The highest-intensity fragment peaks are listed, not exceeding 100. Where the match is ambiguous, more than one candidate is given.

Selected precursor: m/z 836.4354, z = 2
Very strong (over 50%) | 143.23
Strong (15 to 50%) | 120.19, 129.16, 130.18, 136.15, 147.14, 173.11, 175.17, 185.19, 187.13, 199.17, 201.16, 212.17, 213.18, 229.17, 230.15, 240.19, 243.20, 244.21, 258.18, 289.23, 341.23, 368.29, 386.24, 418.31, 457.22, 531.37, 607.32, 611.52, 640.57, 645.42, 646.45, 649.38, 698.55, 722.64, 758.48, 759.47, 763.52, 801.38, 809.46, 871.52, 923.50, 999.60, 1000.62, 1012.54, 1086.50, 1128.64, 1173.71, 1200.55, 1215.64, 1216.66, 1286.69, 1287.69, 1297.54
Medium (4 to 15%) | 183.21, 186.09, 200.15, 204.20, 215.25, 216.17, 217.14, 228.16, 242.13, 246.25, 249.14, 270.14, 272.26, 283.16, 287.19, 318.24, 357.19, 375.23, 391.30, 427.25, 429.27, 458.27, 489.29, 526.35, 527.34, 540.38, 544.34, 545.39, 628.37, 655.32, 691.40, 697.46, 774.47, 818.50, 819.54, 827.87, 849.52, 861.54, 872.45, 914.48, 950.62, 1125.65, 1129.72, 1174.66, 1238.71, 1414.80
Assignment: (cam)-LSQASEQIINLENR 0.70
Observed mass: 1670.856 Da
Peak annotations: {"a1": 143.23, "y1": 175.17, "b2-H2O": 240.19, "b2": 258.18, "y2": 289.23, "b3-H2O": 368.29, "b3": 386.24, "y3": 418.31, "a4": 429.27, "b4": 457.22, "b5-H2O": 526.35, "b5-NH3": 527.34, "y4": 531.37, "b5": 544.34, "y5-NH3": 628.37, "y5": 645.42, "y5 M+1": 646.45, "b6-H2O": 655.32, "y6": 758.48, "y6 M+1": 759.47, "b7": 801.38, "y7": 871.52, "y7 M+1": 872.45, "b8": 914.48, "y8": 999.60, "y8 M+1": 1000.62, "y9": 1128.64, "y9 M+1": 1129.72, "y10": 1215.64, "y10 M+1": 1216.66, "y11": 1286.69, "y11 M+1": 1287.69, "y12": 1414.80}

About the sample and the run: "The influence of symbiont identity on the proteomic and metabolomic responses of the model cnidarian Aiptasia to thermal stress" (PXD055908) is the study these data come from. This one is from Exaiptasia diaphana. Conditions of this sample: material: host tissue fraction (symbionts removed). The proteins had been digested by trypsin. How were the spectra acquired? On Orbitrap Fusion Lumos, using HCD. Fragments were measured at unit resolution, so match them within 0.5 m/z.